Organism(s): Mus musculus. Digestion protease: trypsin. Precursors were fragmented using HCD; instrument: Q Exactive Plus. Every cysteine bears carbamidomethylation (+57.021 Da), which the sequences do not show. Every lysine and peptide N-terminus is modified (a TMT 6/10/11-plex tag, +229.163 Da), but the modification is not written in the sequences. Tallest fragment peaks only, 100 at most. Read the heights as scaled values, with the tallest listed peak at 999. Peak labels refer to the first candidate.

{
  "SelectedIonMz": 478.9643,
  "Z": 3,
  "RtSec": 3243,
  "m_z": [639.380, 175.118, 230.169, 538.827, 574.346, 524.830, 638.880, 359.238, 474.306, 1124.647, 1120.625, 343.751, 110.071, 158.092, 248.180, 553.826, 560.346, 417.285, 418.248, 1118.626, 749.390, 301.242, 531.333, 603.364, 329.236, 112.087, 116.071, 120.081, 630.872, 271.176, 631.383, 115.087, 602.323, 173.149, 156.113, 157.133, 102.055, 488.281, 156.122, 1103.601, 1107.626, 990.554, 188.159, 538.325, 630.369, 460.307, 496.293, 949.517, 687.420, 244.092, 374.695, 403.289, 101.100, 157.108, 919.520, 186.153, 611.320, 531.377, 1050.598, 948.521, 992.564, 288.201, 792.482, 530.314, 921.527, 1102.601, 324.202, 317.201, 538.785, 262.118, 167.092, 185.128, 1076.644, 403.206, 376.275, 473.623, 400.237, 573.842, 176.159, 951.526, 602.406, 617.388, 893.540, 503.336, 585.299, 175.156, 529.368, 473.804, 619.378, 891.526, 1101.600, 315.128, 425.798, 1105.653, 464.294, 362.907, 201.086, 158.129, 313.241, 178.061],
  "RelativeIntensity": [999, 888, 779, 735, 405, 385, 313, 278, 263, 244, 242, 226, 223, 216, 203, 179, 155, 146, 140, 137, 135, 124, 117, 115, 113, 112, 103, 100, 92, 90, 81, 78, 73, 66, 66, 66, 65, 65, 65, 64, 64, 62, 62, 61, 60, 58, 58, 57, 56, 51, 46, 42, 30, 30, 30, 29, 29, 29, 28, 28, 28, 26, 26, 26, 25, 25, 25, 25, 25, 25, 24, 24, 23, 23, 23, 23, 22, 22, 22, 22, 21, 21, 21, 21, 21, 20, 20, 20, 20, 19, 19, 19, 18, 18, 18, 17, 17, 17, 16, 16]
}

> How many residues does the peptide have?
Number of residues: 8.

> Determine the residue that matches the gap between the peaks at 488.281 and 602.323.
gap=114.042; residue=asparagine (N); residue mass=114.043

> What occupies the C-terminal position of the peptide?
Arginine, symbol R.

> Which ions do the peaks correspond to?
{"y1 +R": 175.118, "y2 +L": 288.201, "y3 +A": 359.238, "y4 +E": 488.281, "y5 +N": 602.323, "y6 +F": 749.390, "y7++ +K": 553.826, "b1 +V": 329.236, "b2++ +K": 343.751, "b3++ +F": 417.285, "b4++ +N": 474.306, "b5 +E": 1076.644, "b5++": 538.827, "b6++ +A": 574.346, "y1-H2O": 157.108, "y1-NH3": 158.092, "y2-NH3": 271.176, "y5-NH3": 585.299, "b5-NH3++": 530.314, "a1": 301.242, "internal-NEA": 315.128, "internal-KFN": 619.378, "imm. E": 102.055, "imm. R-NH3": 112.087, "imm. F": 120.081, "intact tag": 230.169}

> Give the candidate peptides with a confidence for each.
VKFNEALR (99%)